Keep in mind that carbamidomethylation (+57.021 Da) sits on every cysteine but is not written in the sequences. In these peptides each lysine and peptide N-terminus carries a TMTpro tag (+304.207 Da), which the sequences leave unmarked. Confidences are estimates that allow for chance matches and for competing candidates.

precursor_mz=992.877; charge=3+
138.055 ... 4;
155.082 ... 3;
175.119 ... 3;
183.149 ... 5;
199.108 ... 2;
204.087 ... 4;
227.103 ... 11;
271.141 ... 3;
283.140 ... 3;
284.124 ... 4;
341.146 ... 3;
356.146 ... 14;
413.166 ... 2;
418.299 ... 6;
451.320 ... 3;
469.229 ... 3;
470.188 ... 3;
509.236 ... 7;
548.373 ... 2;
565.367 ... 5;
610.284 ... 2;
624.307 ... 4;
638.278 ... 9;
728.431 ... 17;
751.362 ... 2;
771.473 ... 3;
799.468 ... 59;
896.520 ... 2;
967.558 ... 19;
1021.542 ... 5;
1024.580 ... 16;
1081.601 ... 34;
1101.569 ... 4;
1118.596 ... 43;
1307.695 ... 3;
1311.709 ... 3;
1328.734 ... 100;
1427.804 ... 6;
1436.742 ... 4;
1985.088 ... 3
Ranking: {"LFYAPAGGPEELVPIPGNTNYAILR": "99%"}
PTMs: only the fixed ones
Molecular formula: C133[13C]7H215N31[15N]2O38
Calculated mass: 2975.6081 Da
Share of listed intensity explained: 89%
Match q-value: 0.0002
Order taken from the database: P9-E10, P14-I15, G17-L24
Peak assignments:
m/z 175.119: y1
m/z 1021.542: y9
m/z 1118.596: y10
m/z 1328.734: y12
m/z 1427.804: y13
m/z 418.299: b1
m/z 565.367: b2
m/z 728.431: b3
m/z 799.468: b4
m/z 896.520: b5
m/z 967.558: b6
m/z 1024.580: b7
m/z 1081.601: b8
m/z 1307.695: b10
m/z 1436.742: b11
m/z 1101.569: y10-NH3
m/z 1311.709: y12-NH3
m/z 771.473: a4
m/z 155.082: int. GP
m/z 199.108: int. PE-CO
m/z 227.103: int. PE
m/z 283.140: int. PAGG
m/z 284.124: int. GPE
m/z 341.146: int. GGPE
m/z 356.146: int. PEE
m/z 413.166: int. GPEE
m/z 469.229: int. PEEL
m/z 509.236: int. PAGGPE

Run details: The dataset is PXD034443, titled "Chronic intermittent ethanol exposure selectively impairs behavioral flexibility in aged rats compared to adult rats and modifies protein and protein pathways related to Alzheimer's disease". The sample under study is from Rattus norvegicus. Recorded for this sample: material: hippocampus; time: young adult (8 weeks old at start); tmt mix: ethanol gavage and water gavage rats; fraction: 12. Peptides were generated by digestion with trypsin. Instrument for these spectra: Q Exactive HF.